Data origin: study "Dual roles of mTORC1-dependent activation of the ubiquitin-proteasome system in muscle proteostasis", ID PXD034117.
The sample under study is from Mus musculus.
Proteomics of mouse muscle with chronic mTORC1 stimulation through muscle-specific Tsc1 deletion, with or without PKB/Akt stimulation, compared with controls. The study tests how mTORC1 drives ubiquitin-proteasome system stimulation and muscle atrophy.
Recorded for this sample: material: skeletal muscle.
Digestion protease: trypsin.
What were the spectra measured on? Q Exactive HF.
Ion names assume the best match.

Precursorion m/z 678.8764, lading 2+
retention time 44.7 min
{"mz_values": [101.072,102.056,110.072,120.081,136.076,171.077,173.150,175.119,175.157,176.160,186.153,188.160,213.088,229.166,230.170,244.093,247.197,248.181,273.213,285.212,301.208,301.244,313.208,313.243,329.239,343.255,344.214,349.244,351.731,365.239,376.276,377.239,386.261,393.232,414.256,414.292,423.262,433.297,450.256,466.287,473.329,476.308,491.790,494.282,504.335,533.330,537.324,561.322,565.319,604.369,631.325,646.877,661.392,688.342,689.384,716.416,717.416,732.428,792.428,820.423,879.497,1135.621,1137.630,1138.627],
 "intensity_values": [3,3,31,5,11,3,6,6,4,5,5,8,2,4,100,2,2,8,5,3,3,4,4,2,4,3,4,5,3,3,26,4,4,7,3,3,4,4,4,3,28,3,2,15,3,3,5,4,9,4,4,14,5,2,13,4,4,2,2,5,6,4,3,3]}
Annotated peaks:
376.28: y1 +K[TMT6plex]
473.33: y2 +P
604.37: y3 +M
732.43: y4 +Q
879.50: y5 +F
414.26: b2-CH4SO
561.32: b3-CH4SO
689.38: b4-CH4SO
820.42: b5-CH4SO
450.26: a2
646.88: precursor-CH4SO^2
101.07: Q immonium
120.08: F immonium
230.17: whole tag
Sequences that fit:
  [TMT6plex]-M[Oxidation]TFQMPK[TMT6plex] (99%)
PTMs: a TMT 6/10/11-plex tag on the N-terminus, oxidation on M1 and a TMT 6/10/11-plex tag on K7 | Calculated mass: 1355.7347 Da | Error: +2.6 ppm | Matched intensity: 47% | Bond coverage: 5 of 6 | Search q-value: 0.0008 | Observed mass: 1355.738 Da